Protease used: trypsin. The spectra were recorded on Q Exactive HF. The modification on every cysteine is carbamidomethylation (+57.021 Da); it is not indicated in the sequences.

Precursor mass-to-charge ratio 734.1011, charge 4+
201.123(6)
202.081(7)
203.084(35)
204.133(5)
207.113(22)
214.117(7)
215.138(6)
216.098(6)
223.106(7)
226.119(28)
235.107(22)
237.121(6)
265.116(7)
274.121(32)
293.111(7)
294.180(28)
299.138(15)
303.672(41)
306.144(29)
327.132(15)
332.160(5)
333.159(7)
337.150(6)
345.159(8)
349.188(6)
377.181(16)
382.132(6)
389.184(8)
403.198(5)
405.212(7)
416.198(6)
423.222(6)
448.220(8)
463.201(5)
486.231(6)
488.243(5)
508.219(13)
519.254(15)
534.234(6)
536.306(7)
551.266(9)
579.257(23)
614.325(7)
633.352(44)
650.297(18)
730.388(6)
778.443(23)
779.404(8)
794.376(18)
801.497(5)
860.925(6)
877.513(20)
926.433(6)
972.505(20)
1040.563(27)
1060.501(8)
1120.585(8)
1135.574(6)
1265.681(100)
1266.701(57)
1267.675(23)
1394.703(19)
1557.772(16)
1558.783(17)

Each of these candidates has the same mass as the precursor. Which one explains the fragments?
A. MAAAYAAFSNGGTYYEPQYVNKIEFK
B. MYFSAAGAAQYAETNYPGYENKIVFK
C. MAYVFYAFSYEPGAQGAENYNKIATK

Answer: A, MAAAYAAFSNGGTYYEPQYVNKIEFK. Matched fragment ions of the b and y series: 17 for A, 3 for B and 1 for C.

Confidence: high
Ion assignments:
y2: 294.180
y3: 423.222
y4: 536.306
y6: 778.443
y7: 877.513
y8: 1040.563
y10: 1265.681
y10++: 633.352
y12: 1557.772
y12++: 779.404
y13++: 860.925
b2: 203.084
b3: 274.121
b4: 345.159
b5: 508.219
b6: 579.257
b7: 650.297
y3-H2O: 405.212
y18-NH3++: 1060.501
a6: 551.266
int SN: 202.081
int AY-CO: 207.113
int VN: 214.117
int GGT: 216.098
int PQ: 226.119
int AY: 235.107
int TY-CO: 237.121
int TY: 265.116
int YE: 293.111
int YY-CO: 299.138
int AAY: 306.144
int YY: 327.132
int YVN: 377.181
int PQY: 389.184
int PQYVNK: 730.388
y12 M+1: 1558.783